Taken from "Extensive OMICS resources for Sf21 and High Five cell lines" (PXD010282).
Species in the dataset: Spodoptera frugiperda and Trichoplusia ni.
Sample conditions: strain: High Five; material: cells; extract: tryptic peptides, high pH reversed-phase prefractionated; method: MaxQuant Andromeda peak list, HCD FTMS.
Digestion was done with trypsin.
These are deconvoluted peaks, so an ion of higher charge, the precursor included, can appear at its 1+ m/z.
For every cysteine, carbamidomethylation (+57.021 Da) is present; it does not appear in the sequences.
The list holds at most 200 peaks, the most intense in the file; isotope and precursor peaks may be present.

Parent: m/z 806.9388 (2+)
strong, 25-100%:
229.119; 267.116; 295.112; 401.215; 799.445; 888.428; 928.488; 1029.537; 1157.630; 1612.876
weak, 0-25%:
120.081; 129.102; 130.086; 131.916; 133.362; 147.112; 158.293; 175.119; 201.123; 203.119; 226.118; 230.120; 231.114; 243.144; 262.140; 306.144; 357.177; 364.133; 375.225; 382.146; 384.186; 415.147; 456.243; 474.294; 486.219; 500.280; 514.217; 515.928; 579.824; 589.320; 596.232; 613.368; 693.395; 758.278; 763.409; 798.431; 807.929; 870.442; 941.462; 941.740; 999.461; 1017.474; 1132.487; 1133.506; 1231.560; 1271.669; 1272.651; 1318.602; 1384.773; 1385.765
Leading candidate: VEINKTEWIVPER
Est. probability: 99%
Elemental formula: C73H117N19O22
Precursor error: +0.6 ppm
Explained intensity: 53%
Cleavages seen: 10 of 12
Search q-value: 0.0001
What each peak is: 1029.537 -> y8 | 401.215 -> y3 | 1612.876 -> p | 799.445 -> y6 | 928.488 -> y7 | 229.119 -> b2 | 1157.630 -> y9 | 1271.669 -> y10 | 500.280 -> y4 | 201.123 -> a2 | 175.119 -> y1 | 613.368 -> y5 | 1384.773 -> y11 | 384.186 -> y3-NH3 | 243.144 -> internal NK | 1385.765 -> y11 iso1 | 798.431 -> p-NH3++ | 357.177 -> internal EIN | 456.243 -> b4 | 230.120 -> b2 iso1